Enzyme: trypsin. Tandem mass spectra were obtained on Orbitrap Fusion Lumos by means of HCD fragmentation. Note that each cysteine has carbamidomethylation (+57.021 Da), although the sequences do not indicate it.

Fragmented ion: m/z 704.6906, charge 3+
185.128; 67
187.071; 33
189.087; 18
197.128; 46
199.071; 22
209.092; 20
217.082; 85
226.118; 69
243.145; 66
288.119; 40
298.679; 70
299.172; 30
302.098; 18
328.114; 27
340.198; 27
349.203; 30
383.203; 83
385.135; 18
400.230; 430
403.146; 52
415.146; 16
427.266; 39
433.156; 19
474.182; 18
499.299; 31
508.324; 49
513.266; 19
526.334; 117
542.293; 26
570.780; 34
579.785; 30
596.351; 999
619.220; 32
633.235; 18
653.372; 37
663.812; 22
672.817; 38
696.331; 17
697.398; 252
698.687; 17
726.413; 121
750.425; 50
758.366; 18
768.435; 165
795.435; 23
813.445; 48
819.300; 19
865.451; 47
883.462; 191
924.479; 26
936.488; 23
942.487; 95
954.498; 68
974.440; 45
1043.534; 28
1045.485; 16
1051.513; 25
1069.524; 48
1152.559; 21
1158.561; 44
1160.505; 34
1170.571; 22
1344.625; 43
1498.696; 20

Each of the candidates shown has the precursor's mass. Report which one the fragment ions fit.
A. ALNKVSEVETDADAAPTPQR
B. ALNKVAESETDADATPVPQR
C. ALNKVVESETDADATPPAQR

Selected: B, ALNKVAESETDADATPVPQR.

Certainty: 99%
Matched peaks: 400.230: y3, 499.299: y4, 596.351: y5, 298.679: y5^2+, 697.398: y6, 349.203: y6^2+, 768.435: y7, 883.462: y8, 954.498: y9, 1069.524: y10, 1170.571: y11, 185.128: b2, 299.172: b3, 427.266: b4, 526.334: b5, 726.413: b7, 813.445: b8, 942.487: b9, 1043.534: b10, 1158.561: b11, 579.785: b11^2+, 1344.625: b13, 672.817: b13^2+, 383.203: y3-17, 340.198: y6-18^2+, 750.425: y7-18, 865.451: y8-18, 936.488: y9-18, 1051.513: y10-18, 1152.559: y11-18, 508.324: b5-18, 795.435: b8-18, 924.479: b9-18, 513.266: b10-18^2+, 570.780: b11-18^2+, 663.812: b13-18^2+, 1498.696: b15-18, 698.687: precursor-18^3+, 187.071: int. DA, 189.087: int. ES-28, 197.128: int. PV, 199.071: int. ES-18, 217.082: int. ES, 226.118: int. PQ, 243.145: int. NK, 288.119: int. AES, 302.098: int. DAD, 403.146: int. TDAD, 433.156: int. SETD